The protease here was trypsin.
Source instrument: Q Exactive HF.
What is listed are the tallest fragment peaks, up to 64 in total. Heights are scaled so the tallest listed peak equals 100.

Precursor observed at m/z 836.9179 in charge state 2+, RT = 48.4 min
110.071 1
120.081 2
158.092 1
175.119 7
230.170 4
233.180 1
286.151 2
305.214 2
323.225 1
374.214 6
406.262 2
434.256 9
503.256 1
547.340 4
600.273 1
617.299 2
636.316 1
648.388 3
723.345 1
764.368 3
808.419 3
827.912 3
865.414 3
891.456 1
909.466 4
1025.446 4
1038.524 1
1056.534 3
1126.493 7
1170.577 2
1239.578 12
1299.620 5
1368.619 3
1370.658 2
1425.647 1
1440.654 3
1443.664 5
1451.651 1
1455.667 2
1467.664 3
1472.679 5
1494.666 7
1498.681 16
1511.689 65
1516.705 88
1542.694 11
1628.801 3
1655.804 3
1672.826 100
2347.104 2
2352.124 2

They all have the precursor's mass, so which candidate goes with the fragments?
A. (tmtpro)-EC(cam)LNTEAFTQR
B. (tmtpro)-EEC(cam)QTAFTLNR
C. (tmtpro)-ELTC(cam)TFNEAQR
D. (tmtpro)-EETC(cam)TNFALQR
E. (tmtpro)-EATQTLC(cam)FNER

C.

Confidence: very high
Peaks accounted for: 120.08 imm F, 158.09 y1-NH3, 175.12 y1, 286.15 y2-NH3, 305.21 tag ion, 374.21 y3, 406.26 a1, 434.26 b1, 503.26 y4, 547.34 b2, 600.27 y5-NH3, 617.30 y5, 648.39 b3, 764.37 y6, 808.42 b4, 827.91 precursor-H2O 2+, 865.41 y7, 891.46 b5-H2O, 909.47 b5, 1025.45 y8, 1038.52 b6-H2O, 1056.53 b6, 1126.49 y9, 1170.58 b7, 1239.58 y10, 1299.62 b8, 1370.66 b9, 1672.83 precursor